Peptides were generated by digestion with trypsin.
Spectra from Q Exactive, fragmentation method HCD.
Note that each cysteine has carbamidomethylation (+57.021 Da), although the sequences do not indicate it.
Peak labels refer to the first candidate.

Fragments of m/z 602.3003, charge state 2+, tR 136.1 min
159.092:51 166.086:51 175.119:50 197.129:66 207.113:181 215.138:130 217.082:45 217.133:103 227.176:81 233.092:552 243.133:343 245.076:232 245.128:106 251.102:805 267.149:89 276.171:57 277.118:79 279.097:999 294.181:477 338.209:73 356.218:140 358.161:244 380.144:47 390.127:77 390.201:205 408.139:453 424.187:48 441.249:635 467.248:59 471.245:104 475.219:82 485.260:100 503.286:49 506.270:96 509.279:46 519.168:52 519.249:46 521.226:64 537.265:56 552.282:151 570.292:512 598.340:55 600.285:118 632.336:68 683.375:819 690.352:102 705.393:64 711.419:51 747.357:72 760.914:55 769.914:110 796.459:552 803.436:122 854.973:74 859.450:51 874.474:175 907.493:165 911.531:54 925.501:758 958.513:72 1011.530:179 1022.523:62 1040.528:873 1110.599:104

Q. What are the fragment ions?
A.
int EL-28 215.14
int DE-28 217.08
int LL 227.18
int EL 243.13
int DE 245.08
a2 251.10
y2-18 276.17
int EF 277.12
b2 279.10
y2 294.18
int ELL-18 338.21
int ELL 356.22
int DEL 358.16
a3 380.14
b3-18 390.13
int LEF 390.20
b3 408.14
int EFF 424.19
y3 441.25
int DELL 471.25
int ELLE 485.26
int LLEF 503.29
b4 521.23
y4-18 552.28
y4 570.29
y5 683.38
y6 796.46
y7-18 907.49
y7 925.50
y8-18 1022.52
y8 1040.53

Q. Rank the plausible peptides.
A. YDELLEFFK (confident)

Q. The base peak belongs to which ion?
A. mz=279.097; ion=b2; description=the first 2 residues (YD), charge 1+

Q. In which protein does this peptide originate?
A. Heterodisulfide reductase subunit B (aq_394, O66714), residues 137 to 145.

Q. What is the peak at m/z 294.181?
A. The signal at m/z 294.181 is annotated y2: the last 2 residues (FK), charge 1+.